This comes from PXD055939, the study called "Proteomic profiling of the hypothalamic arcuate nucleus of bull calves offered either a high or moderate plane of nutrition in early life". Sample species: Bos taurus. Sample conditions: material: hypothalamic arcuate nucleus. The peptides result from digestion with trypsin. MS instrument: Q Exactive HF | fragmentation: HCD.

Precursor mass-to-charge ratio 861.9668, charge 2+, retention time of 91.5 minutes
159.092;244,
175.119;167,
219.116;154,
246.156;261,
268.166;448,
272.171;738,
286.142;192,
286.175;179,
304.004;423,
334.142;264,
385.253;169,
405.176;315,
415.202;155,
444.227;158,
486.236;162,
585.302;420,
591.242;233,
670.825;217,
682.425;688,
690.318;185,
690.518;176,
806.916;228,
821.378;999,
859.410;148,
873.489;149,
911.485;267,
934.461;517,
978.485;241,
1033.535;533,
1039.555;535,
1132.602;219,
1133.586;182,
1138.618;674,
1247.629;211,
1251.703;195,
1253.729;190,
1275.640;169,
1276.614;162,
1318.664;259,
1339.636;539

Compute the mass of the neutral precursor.
Result 1721.919 Da; calc: (m/z − 1.00728) × 2.

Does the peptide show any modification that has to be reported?
None to report.

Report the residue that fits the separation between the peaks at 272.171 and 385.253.
The step is 113.082; leucine or isoleucine (L/I) has residue mass 113.084 and matches it.

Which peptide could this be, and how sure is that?
VADWLVQNDPSLLPR, 0.99

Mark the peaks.
y2 272.171, y6 682.425, y10 1138.618, y9 1039.555, b5 585.302, y8 911.485, immonium W 159.092, y11 1251.703, b3 286.142, y3 385.253, y1 175.119, internal-ADWL 486.236

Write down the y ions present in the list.
y1, y2, y3, y6, y8, y9, y10 and y11.